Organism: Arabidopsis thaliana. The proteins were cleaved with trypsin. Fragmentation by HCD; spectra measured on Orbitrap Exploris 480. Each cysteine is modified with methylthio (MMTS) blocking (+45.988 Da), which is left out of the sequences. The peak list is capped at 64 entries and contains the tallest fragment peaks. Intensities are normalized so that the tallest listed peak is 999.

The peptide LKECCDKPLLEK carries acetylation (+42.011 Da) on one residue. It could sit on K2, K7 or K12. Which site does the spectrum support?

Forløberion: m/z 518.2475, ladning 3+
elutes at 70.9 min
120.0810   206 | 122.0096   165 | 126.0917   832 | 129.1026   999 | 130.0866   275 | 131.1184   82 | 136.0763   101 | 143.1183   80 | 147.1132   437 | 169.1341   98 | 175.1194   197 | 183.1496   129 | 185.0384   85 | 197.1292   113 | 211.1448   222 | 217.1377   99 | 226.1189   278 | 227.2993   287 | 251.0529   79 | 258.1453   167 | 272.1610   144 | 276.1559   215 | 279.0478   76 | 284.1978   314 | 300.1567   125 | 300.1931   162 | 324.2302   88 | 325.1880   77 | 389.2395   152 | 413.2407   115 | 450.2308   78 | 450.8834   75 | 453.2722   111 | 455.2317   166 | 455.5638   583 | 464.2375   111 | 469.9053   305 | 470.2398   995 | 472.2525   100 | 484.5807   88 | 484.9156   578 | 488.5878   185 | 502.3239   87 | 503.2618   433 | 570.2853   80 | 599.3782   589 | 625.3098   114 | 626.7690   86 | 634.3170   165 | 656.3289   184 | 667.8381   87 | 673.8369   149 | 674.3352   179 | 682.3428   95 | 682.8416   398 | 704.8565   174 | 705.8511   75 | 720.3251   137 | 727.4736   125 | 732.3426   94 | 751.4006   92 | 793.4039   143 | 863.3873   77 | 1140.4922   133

With the modification at K2, the peptide reads LK[Acetyl]ECCDKPLLEK. b2 at 284.1978, y6 at 727.4736 and y9 at 1140.4922 will fit K2 but will not fit K7. It is K2, and not K12, that fits y1 at 147.1132, b2 at 284.1978 and y5 at 599.3782.

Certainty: probable, 90%
Marked peaks: 147.11 (y1), 276.16 (y2), 389.24 (y3), 502.32 (y4), 599.38 (y5), 300.19 (y5^2), 727.47 (y6), 1140.49 (y9), 720.33 (y11^2), 284.20 (b2), 413.24 (b3), 129.10 (y1-H2O), 130.09 (y1-NH3), 258.15 (y2-H2O), 324.23 (internal PLL), 453.27 (internal PLLE), 126.09 (imm(K(ac)-NH3)), 143.12 (imm(K(ac)))